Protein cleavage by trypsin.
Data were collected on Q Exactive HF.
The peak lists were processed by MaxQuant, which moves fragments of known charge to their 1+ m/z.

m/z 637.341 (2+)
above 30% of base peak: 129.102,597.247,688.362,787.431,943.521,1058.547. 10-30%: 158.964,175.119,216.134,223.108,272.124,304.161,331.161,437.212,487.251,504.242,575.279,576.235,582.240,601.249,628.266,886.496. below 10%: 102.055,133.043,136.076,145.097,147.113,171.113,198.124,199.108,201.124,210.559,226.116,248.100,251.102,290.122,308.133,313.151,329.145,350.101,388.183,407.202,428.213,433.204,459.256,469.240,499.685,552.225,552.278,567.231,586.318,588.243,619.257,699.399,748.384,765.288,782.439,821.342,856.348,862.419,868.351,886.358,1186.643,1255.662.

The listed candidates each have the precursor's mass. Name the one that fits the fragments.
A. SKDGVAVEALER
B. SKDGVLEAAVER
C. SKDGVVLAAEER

SKDGVVLAAEER, listed as C. Matches (b and y ions) = 11 for A, 11 for B and 17 for C.

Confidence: 99%
Identified fragments: y1 175.119, y2 304.161, y3 433.204, y4 504.242, y5 575.279, y6 688.362, y7 787.431, y8 886.496, y9 943.521, y10 1058.547, y11 1186.643, b2 216.134, b3 331.161, b4 388.183, b5 487.251, b6 586.318, b7 699.399, b2-H2O 198.124, b2-NH3 199.108, b3-H2O 313.151, b5-H2O 469.240, a5 459.256, internal DGV 272.124, imm. E 102.055